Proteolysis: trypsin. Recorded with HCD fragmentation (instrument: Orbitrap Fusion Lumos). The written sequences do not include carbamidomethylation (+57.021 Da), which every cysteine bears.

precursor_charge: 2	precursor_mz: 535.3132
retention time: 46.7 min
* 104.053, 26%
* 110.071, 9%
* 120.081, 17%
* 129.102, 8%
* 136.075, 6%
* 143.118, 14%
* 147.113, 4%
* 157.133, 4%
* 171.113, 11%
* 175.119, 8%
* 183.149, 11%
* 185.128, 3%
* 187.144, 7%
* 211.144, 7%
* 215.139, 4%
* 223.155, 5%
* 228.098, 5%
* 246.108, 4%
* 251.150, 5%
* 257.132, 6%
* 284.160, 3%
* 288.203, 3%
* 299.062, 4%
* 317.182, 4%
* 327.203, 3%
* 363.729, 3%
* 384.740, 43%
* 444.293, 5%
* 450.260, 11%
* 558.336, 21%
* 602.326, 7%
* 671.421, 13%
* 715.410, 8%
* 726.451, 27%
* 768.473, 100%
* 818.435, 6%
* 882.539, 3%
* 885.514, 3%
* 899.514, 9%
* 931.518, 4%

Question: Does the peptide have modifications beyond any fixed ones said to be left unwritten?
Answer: The answer is no.

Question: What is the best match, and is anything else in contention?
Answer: GLMPLNGVLR
Conf.: 0.99

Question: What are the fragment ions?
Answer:
104.053  imm. M
143.118  a2
171.113  b2
175.119  y1
183.149  internal-PL-28
211.144  internal-PL
288.203  y2
384.740  y7^2+
444.293  y4
450.260  y8^2+
558.336  y5
671.421  y6
768.473  y7
899.514  y8

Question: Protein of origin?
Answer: Flavin-containing monooxygenase 3 (FMO3, P31513), residues 270 to 279.

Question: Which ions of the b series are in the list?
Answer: b2.